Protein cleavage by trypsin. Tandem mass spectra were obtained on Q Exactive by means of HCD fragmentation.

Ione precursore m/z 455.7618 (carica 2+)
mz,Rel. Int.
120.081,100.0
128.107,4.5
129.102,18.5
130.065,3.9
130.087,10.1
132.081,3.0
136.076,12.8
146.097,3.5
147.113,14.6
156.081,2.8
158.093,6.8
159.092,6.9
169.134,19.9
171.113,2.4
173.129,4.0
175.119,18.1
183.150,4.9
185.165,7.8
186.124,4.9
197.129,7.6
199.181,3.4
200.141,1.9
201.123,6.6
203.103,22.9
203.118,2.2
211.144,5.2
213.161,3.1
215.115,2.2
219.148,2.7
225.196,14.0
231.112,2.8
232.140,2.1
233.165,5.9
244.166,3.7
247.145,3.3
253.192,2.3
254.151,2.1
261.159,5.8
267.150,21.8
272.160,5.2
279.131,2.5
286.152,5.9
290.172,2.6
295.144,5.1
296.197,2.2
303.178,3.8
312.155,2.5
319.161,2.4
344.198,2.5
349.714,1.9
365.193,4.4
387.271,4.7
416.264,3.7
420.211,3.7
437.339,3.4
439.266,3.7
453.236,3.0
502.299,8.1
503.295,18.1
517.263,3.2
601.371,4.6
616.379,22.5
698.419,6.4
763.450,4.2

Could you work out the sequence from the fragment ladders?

Precursor m/z 455.7618 at 2+ works out to 909.509 Da neutral mass.

Take water plus a proton (19.018) as the start and read the y series from the C-terminus:
y1 175.119: +156.101 = R
y2 232.140: +57.021 = G
y3 303.178: +71.038 = A
y4 416.264: +113.086 = L/I
y5 503.295: +87.031 = S
y6 616.379: +113.084 = L/I
y7 763.450: +147.071 = F
How far from the last y ion to MH+? 147.07 = F

FFLSLAGR, calculated mass 909.507 Da, is the peptide that was matched. The masses do not tell L from I, so that choice is not read from the ladders.

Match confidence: high
Peak identities: 120.081 = imm(F); 158.093 = y1-NH3; 173.129 = internal LS-CO; 175.119 = y1; 201.123 = internal LS; 215.115 = y2-NH3; 232.140 = y2; 233.165 = internal FL-CO; 254.151 = internal SLA-H2O; 261.159 = internal FL; 267.150 = a2; 272.160 = internal SLA; 286.152 = y3-NH3; 295.144 = b2; 303.178 = y3; 416.264 = y4; 503.295 = y5; 616.379 = y6; 763.450 = y7